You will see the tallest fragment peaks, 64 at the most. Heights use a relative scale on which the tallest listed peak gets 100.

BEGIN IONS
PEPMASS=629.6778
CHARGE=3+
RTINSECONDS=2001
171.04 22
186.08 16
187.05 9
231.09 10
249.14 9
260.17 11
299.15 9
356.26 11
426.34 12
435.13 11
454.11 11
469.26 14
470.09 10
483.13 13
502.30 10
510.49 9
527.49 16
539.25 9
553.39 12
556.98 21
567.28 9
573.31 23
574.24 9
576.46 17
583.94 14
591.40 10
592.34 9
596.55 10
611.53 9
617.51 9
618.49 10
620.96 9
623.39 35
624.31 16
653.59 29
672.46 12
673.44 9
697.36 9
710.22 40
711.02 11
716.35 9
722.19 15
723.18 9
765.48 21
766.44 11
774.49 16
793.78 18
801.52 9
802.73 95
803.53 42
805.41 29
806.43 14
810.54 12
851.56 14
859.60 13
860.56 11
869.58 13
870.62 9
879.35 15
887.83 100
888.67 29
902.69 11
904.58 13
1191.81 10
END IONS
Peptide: IGIGQINSSDTEGLNKIK
Assignment confidence: very strong
Alternative assignments: none
Precursor error: +0.4 ppm | Cleavages seen: 11 of 17 | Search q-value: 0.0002 | Protein's organism: Ruminiclostridium cellulolyticum | Residues the ladder does not order: G4-Q5, S8-D10, G13-L14, N15-K16, I17-K18
Peaks accounted for: 171.04 is b_2, 260.17 is y_2, 469.26 is b_5, 502.30 is y_4, 573.31 is y_16^3, 596.55 is y_11^2, 653.59 is y_12^2, 672.46 is y_6, 710.22 is y_13^2, 801.52 is y_7, 802.73 is y_15^2, 887.83 is y_17^2, 902.69 is y_8, 1191.81 is y_11

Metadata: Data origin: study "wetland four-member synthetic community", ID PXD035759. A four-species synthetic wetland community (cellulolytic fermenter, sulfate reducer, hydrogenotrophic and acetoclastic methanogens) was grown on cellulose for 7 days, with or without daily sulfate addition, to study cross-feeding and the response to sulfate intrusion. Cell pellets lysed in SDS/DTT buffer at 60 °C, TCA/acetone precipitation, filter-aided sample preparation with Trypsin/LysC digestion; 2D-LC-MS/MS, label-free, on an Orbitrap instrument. Sample details: organism: Ruminiclostridium cellulolyticum + Desulfovibrio vulgaris + Methanospirillum hungatei + Methanosaeta concilii; strain: H10 + Hildenborough + JF-1 + GP6; material: cells (quad-culture cell pellet); medium: modified VM medium with 10 g/L cellulose. Cleaved with trypsin. Instrument: LTQ Orbitrap Elite; fragmentation: HCD. Fragment masses are of low resolution, good to about 0.5 m/z.